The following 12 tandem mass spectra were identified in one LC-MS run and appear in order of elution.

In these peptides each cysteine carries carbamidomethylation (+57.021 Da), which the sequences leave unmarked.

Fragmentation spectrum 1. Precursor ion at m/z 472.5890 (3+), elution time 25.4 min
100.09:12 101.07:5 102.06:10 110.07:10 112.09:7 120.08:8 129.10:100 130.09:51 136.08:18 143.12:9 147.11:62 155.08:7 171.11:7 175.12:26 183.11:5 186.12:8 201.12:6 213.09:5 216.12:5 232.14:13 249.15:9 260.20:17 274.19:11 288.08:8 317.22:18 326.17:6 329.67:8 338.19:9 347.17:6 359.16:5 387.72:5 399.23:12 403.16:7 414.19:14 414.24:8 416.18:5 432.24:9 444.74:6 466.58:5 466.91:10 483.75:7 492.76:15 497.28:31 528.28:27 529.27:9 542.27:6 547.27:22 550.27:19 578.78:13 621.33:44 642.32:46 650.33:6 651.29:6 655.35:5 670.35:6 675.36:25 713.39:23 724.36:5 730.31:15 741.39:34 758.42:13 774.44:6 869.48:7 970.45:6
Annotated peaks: 102.06 is Imm-E | 112.09 is Imm-R-NH3 | 129.10 is y1-H2O | 130.09 is y1-NH3 | 143.12 is int. GI-CO | 147.11 is y1 | 171.11 is int. GI | 260.20 is y2 | 288.08 is int. DDG | 317.22 is y3 | 329.67 is y6-NH3 2+ | 338.19 is y6 2+ | 359.16 is int. KDD | 387.72 is y7 2+ | 399.23 is b3 | 416.18 is int. KDDG | 432.24 is y4 | 444.74 is y8 2+ | 466.58 is precursor-H2O 3+ | 466.91 is precursor-NH3 3+ | 483.75 is b8-H2O 2+ | 492.76 is b8 2+ | 528.28 is b4 | 529.27 is y5-H2O | 547.27 is y5 | 550.27 is b9 2+ | 578.78 is b10 2+ | 621.33 is y11-H2O 2+ | 642.32 is b5 | 675.36 is y6 | 713.39 is a6 | 724.36 is b6-NH3 | 741.39 is b6 | 774.44 is y7 | 869.48 is b7
Plausible peptides:
1) RIEENVKDDGIK, probability 0.99
Calculated mass: 1414.7416 Da
Precursor mass error: +2.5 ppm
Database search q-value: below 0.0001

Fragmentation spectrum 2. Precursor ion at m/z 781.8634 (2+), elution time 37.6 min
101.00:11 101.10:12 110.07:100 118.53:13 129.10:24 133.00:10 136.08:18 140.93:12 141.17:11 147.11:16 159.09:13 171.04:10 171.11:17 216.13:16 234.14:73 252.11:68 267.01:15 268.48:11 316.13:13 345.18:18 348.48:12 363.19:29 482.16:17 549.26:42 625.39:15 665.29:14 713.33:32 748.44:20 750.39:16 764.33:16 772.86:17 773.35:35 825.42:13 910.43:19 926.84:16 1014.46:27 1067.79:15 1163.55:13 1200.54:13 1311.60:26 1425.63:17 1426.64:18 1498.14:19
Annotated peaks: 110.07 is Imm-H | 129.10 is y1-H2O | 136.08 is Imm-Y | 147.11 is y1 | 159.09 is Imm-W | 216.13 is y2-H2O | 234.14 is y2 | 252.11 is b2 | 316.13 is int. WE | 345.18 is y3-H2O | 363.19 is y3 | 482.16 is b4 | 549.26 is y4 | 665.29 is b10 2+ | 713.33 is y11 2+ | 772.86 is precursor-H2O 2+ | 773.35 is precursor-NH3 2+ | 825.42 is y6 | 1014.46 is b8 | 1200.54 is b9 | 1311.60 is y10
Plausible peptides:
1) HNDDKQYIWESK, probability 0.99
Calculated mass: 1561.7161 Da
Precursor mass error: -2.5 ppm
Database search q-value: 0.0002

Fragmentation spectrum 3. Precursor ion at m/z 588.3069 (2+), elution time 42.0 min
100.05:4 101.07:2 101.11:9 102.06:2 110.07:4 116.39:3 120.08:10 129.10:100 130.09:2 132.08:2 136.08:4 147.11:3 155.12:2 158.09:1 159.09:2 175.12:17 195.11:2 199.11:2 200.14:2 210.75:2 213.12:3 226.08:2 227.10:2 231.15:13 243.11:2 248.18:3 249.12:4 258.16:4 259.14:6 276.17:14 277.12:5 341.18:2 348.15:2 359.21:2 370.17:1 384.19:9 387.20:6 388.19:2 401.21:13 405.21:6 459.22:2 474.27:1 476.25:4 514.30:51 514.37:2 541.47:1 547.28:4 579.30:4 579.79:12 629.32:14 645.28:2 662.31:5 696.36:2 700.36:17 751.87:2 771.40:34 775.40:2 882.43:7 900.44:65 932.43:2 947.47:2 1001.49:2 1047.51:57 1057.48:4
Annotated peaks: 101.11 is a1 | 102.06 is Imm-E | 120.08 is Imm-F | 158.09 is y1-NH3 | 175.12 is y1 | 199.11 is int. PE-CO | 227.10 is int. PE | 248.18 is a2 | 249.12 is int. FE-CO | 258.16 is b2-H2O | 259.14 is b2-NH3 | 276.17 is b2 | 277.12 is int. FE | 348.15 is int. FEA | 384.19 is y3-NH3 | 387.20 is b3-H2O | 388.19 is b3-NH3 | 401.21 is y3 | 405.21 is b3 | 459.22 is b4-NH3 | 476.25 is b4 | 514.30 is y4 | 547.28 is b5 | 579.30 is precursor-H2O 2+ | 579.79 is precursor-NH3 2+ | 629.32 is y5 | 645.28 is b6-NH3 | 662.31 is b6 | 700.36 is y6 | 771.40 is y7 | 775.40 is b7 | 882.43 is y8-H2O | 900.44 is y8 | 1001.49 is b9 | 1047.51 is y9
Plausible peptides:
1) KFEAADLPER, probability 0.99
Calculated mass: 1174.5982 Da
Precursor mass error: +0.9 ppm
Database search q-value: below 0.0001

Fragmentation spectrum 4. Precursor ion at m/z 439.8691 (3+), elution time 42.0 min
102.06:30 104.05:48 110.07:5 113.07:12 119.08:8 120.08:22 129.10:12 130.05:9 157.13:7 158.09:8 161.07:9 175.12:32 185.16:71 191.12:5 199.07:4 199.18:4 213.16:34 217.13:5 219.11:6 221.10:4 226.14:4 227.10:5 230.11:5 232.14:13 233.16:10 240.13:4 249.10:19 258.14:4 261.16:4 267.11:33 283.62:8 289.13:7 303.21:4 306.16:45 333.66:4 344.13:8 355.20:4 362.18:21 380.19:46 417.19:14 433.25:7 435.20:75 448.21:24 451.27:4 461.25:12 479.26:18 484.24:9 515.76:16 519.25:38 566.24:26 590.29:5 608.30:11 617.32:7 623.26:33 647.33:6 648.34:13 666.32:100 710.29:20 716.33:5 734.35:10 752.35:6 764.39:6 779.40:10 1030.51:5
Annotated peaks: 102.06 is a1 | 104.05 is Imm-M | 110.07 is Imm-H | 158.09 is y1-NH3 | 175.12 is y1 | 185.16 is int. LV-CO | 213.16 is int. LV | 240.13 is b4 2+ | 249.10 is b2-H2O | 267.11 is b2 | 283.62 is y4 2+ | 289.13 is y2-NH3 | 306.16 is y2 | 362.18 is b3-H2O | 380.19 is b3 | 417.19 is y3-H2O | 435.20 is y3 | 451.27 is a4 | 461.25 is b4-H2O | 479.26 is b4 | 566.24 is y4 | 590.29 is b5-H2O | 608.30 is b5 | 623.26 is y5 | 710.29 is y6 | 734.35 is b7-H2O | 752.35 is b7
Plausible peptides:
1) EHLVESGMEMR, probability 0.99
Calculated mass: 1316.5853 Da
Precursor mass error: +0.1 ppm
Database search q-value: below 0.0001

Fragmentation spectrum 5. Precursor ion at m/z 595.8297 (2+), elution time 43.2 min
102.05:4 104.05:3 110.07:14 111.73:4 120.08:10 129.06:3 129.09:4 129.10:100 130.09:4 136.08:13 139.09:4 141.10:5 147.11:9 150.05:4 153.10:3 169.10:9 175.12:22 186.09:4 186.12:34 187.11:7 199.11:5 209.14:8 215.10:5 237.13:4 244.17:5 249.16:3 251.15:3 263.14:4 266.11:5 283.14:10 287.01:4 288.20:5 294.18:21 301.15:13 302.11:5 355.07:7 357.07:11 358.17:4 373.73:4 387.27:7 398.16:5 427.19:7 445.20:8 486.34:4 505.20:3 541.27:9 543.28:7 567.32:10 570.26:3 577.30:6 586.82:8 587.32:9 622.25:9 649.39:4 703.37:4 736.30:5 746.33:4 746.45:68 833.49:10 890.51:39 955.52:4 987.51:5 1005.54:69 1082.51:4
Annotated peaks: 136.08 is Imm-Y | 169.10 is b2-NH3 | 175.12 is y1 | 186.12 is b2 | 263.14 is int. YV | 283.14 is b3-H2O | 288.20 is y2 | 301.15 is b3 | 358.17 is b4 | 373.73 is y6 2+ | 387.27 is y3 | 427.19 is b5-H2O | 445.20 is b5 | 486.34 is y4 | 567.32 is y10 2+ | 587.32 is precursor-NH3 2+ | 746.45 is y6 | 833.49 is y7 | 890.51 is y8 | 1005.54 is y9
Plausible peptides:
1) GKDGSPYVVLR, probability 0.99
Calculated mass: 1189.6455 Da
Precursor mass error: -0.6 ppm
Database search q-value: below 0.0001

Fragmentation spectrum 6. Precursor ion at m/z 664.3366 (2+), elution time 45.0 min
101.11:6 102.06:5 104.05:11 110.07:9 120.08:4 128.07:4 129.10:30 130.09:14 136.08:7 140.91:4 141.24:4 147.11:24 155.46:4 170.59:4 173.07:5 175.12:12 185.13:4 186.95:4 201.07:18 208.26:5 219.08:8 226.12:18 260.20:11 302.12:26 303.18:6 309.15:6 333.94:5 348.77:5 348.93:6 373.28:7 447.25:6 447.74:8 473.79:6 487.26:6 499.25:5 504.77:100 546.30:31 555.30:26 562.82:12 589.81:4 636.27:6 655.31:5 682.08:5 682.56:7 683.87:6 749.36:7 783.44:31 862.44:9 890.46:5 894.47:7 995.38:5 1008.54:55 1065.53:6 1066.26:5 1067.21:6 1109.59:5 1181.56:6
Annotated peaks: 101.11 is Imm-K | 104.05 is Imm-M | 110.07 is Imm-H | 129.10 is y1-H2O | 130.09 is y1-NH3 | 147.11 is y1 | 201.07 is b2-H2O | 219.08 is b2 | 226.12 is int. PQ | 260.20 is y2 | 302.12 is b3-H2O | 373.28 is y3 | 447.25 is y8-H2O 2+ | 447.74 is y8-NH3 2+ | 504.77 is y9 2+ | 546.30 is y10-H2O 2+ | 555.30 is y10 2+ | 589.81 is y11-H2O 2+ | 636.27 is int. PQSAHD | 783.44 is y7 | 894.47 is y8-NH3 | 1008.54 is y9 | 1109.59 is y10 | 1181.56 is b11
Plausible peptides:
1) MSTPQSAHDILK, probability 0.99
Calculated mass: 1326.6602 Da
Precursor mass error: -1.2 ppm
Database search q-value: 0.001

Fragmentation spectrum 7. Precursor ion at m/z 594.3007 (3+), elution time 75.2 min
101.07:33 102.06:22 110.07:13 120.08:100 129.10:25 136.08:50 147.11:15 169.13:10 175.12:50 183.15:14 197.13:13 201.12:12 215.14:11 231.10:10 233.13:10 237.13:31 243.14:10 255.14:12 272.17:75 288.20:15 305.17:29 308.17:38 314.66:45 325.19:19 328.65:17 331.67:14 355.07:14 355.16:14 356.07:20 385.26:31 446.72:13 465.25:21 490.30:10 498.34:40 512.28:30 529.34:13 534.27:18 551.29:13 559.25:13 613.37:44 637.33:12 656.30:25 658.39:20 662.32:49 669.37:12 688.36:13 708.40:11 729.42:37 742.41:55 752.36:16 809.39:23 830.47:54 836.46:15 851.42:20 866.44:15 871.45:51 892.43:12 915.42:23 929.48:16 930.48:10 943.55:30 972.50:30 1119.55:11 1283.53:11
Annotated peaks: 101.07 is Imm-Q | 102.06 is Imm-E | 110.07 is Imm-H | 120.08 is Imm-F | 175.12 is y1 | 231.10 is int. TE | 237.13 is b2 | 255.14 is y2-NH3 | 272.17 is y2 | 308.17 is b3 | 331.67 is b6 2+ | 355.16 is int. PEQ | 385.26 is y3 | 446.72 is b8-H2O 2+ | 498.34 is y4 | 534.27 is b5 | 613.37 is y5 | 662.32 is b6 | 742.41 is y6 | 809.39 is b7 | 871.45 is y7 | 892.43 is b8-H2O | 972.50 is y8
Plausible peptides:
1) VHAPEQFTEEDLIPR, probability 0.99
Calculated mass: 1779.8792 Da
Precursor mass error: +0.6 ppm
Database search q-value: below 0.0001
Probably mixed in: NKTPAPVQITAEQILR (3+, m/z 593.68): 243.14 is b2 | 288.20 is y2 | 512.28 is b5 | 529.34 is y4 | 658.39 is y5 | 708.40 is b7 | 729.42 is y6 | 830.47 is y7 | 836.46 is b8 | 943.55 is y8

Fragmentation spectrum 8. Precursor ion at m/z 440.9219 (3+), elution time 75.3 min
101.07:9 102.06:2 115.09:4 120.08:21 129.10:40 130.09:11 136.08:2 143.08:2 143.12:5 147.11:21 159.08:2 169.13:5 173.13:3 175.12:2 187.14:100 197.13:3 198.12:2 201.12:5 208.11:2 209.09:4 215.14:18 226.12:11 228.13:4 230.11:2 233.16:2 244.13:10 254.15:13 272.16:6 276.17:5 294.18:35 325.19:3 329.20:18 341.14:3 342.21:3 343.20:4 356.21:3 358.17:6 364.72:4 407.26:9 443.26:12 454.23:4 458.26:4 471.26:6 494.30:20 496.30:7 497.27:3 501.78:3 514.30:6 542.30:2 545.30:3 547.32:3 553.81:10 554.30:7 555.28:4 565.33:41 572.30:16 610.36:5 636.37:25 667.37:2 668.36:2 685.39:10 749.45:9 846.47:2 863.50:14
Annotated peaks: 115.09 is int. AA-CO | 120.08 is Imm-F | 129.10 is y1-H2O | 130.09 is y1-NH3 | 143.08 is int. AA | 147.11 is y1 | 159.08 is int. AS | 173.13 is int. SL-CO | 187.14 is a2 | 197.13 is b2-H2O | 201.12 is int. SL | 215.14 is b2 | 228.13 is int. NL | 230.11 is int. AAS | 244.13 is int. DK | 254.15 is int. ASL-H2O | 272.16 is int. ASL | 276.17 is y2-H2O | 294.18 is y2 | 343.20 is b6 2+ | 358.17 is int. DKN | 407.26 is y3 | 458.26 is b4 | 471.26 is int. LDKN | 494.30 is y4 | 496.30 is y9 2+ | 514.30 is b10 2+ | 545.30 is y10-NH3 2+ | 547.32 is y5-H2O | 553.81 is y10 2+ | 555.28 is b5-NH3 | 565.33 is y5 | 572.30 is b5 | 610.36 is y11 2+ | 636.37 is y6 | 667.37 is b6-H2O | 668.36 is b6-NH3 | 685.39 is b6 | 749.45 is y7 | 846.47 is y8-NH3 | 863.50 is y8
Plausible peptides:
1) TLDKNLAASLFK, probability 0.99
Calculated mass: 1319.7449 Da
Precursor mass error: -0.8 ppm
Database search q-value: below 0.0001

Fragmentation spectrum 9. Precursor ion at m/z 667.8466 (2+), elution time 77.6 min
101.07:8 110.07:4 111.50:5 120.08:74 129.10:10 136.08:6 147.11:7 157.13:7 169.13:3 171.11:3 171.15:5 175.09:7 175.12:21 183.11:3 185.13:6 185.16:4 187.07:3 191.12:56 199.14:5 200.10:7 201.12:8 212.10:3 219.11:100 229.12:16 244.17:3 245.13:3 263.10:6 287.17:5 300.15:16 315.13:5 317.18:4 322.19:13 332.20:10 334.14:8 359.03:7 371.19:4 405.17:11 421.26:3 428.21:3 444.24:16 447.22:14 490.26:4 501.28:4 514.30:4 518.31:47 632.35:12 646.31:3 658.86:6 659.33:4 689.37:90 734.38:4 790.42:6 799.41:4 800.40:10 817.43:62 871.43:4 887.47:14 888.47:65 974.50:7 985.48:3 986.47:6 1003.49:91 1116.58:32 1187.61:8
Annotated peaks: 101.07 is Imm-Q | 120.08 is Imm-F | 157.13 is int. AL-CO | 175.12 is y1 | 185.13 is int. AL | 187.07 is int. DA | 191.12 is a2 | 200.10 is int. AQ | 201.12 is int. LD-CO | 212.10 is int. NP | 219.11 is b2 | 229.12 is int. LD | 300.15 is int. ALD | 315.13 is int. DAQ | 322.19 is y2 | 332.20 is b3 | 371.19 is int. ALDA | 421.26 is y3 | 428.21 is int. LDAQ | 447.22 is b4 | 501.28 is y4-NH3 | 518.31 is y4 | 632.35 is y5 | 646.31 is b6 | 659.33 is precursor-NH3 2+ | 689.37 is y6 | 800.40 is y7-NH3 | 817.43 is y7 | 871.43 is y8-NH3 | 888.47 is y8 | 985.48 is y9-H2O | 986.47 is y9-NH3 | 1003.49 is y9 | 1116.58 is y10 | 1187.61 is y11
Plausible peptides:
1) FALDAQGNPVFR, probability 0.99
Calculated mass: 1333.6779 Da
Precursor mass error: +0.6 ppm
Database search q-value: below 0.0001

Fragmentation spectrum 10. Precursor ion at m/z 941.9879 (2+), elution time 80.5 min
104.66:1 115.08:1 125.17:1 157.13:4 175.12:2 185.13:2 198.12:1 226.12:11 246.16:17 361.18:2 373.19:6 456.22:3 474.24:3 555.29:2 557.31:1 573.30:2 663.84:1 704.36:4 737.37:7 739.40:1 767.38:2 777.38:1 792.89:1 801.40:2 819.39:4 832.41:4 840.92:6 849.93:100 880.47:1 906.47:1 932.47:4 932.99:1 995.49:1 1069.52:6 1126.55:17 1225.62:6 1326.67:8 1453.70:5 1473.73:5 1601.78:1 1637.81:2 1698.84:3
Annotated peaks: 157.13 is a2 | 175.12 is y1 | 185.13 is b2 | 198.12 is int. PQ-CO | 226.12 is int. PQ | 246.16 is y2 | 361.18 is y3 | 373.19 is int. PQF | 474.24 is int. PQFT | 557.31 is b5 | 573.30 is int. PQFTV | 663.84 is y12 2+ | 704.36 is y6 | 737.37 is y13 2+ | 792.89 is y14-NH3 2+ | 801.40 is y14 2+ | 819.39 is y7 | 840.92 is y15-H2O 2+ | 849.93 is y15 2+ | 906.47 is y16 2+ | 932.47 is y8 | 932.99 is precursor-H2O 2+ | 1069.52 is y9 | 1126.55 is y10 | 1225.62 is y11 | 1326.67 is y12 | 1473.73 is y13 | 1601.78 is y14 | 1637.81 is b15 | 1698.84 is y15
Plausible peptides:
1) AIPQFTVGHLDTLEDAR, probability 0.99
Calculated mass: 1881.9585 Da
Precursor mass error: +1.5 ppm
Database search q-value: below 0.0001

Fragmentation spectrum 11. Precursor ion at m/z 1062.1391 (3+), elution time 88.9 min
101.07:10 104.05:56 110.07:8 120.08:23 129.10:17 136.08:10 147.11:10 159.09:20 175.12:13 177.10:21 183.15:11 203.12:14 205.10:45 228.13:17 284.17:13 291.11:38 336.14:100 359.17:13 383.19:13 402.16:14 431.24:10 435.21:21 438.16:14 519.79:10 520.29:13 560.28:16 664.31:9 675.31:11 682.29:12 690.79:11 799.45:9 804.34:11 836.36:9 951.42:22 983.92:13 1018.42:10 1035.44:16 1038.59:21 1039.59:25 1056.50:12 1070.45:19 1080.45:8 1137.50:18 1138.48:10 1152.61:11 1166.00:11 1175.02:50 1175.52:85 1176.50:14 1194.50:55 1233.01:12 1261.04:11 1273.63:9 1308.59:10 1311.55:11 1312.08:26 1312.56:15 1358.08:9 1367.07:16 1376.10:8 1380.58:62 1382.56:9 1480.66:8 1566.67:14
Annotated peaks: 101.07 is Imm-Q | 104.05 is Imm-M | 110.07 is Imm-H | 120.08 is Imm-F | 129.10 is y1-H2O | 147.11 is y1 | 159.09 is Imm-W | 177.10 is a2 | 205.10 is b2 | 228.13 is int. VQ | 284.17 is y2 | 336.14 is b3 | 359.17 is int. MVQ | 383.19 is int. GDPL | 402.16 is int. QTGD | 431.24 is y3 | 435.21 is b4 | 560.28 is y4 | 664.31 is b6 | 675.31 is y5 | 682.29 is y11-NH3 2+ | 690.79 is y11 2+ | 804.34 is y6 | 836.36 is b8 | 951.42 is y7 | 983.92 is y18 2+ | 1080.45 is y8 | 1137.50 is y9 | 1166.00 is y22-H2O 2+ | 1175.02 is y22 2+ | 1175.52 is y22 2+ isotope | 1176.50 is y10-H2O | 1194.50 is y10 | 1261.04 is y24 2+ | 1311.55 is y25 2+ | 1367.07 is y26-NH3 2+ | 1380.58 is y11 | 1566.67 is y13
Plausible peptides:
1) GFMVQTGDPLGDGTGGQSVWGGEFEDEFHK, probability 0.99
Calculated mass: 3183.3880 Da
Precursor mass error: +2.3 ppm
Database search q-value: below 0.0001

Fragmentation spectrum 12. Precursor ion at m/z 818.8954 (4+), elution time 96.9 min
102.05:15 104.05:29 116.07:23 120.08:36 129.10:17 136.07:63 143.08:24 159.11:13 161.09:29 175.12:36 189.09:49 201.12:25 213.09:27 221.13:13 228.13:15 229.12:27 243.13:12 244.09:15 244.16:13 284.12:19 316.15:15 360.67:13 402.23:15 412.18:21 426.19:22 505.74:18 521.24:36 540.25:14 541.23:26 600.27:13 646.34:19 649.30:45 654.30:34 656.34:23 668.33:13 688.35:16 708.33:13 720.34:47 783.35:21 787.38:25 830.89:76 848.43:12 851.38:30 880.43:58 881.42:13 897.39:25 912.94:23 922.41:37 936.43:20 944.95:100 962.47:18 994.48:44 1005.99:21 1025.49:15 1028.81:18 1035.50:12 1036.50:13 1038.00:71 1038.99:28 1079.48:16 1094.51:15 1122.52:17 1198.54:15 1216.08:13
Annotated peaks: 102.05 is Imm-E | 104.05 is Imm-M | 161.09 is a2 | 175.12 is y1 | 189.09 is b2 | 201.12 is int. LS | 213.09 is int. PD | 228.13 is int. NL | 229.12 is int. VE | 243.13 is int. EI | 244.09 is int. EN | 284.12 is int. PDA | 316.15 is int. SVE | 360.67 is y6 2+ | 412.18 is int. PDAQ | 426.19 is y7 2+ | 521.24 is y4 | 600.27 is b6 | 649.30 is y5 | 654.30 is int. PDAQEI | 656.34 is y6-CH4SO | 720.34 is y6 | 787.38 is y14 2+ | 830.89 is y15 2+ | 848.43 is y16-CH4SO 2+ | 851.38 is y7 | 880.43 is y16 2+ | 922.41 is y8 | 936.43 is y17-NH3 2+ | 944.95 is y17 2+ | 994.48 is y18 2+ | 1005.99 is y19-CH4SO 2+ | 1028.81 is y28 3+ | 1035.50 is y9 | 1036.50 is y9 isotope | 1038.00 is y19 2+ | 1122.52 is y10 | 1198.54 is b11 | 1216.08 is y22 2+
Plausible peptides:
1) STPDAQEIENLSVEVSNLSHSLAMAQQM(+15.99)AR, probability 0.99
Calculated mass: 3271.5449 Da
Precursor mass error: +2.3 ppm
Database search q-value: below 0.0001

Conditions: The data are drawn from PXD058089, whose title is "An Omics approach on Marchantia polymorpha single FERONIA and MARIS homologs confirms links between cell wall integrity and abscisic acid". In terms of species, the sample is from Marchantia polymorpha. Recorded for this sample: run type: fraction series; material: thallus with rhizoids; pooled conditions: Tak-1, Tak-2, Mpfer-1, Mpmri-1; extract: strong cation exchange fractionation; fraction: SCX fraction 8. Peptides were produced with trypsin as the protease. The measurements used Q Exactive Plus as the mass spectrometer and HCD for fragmentation.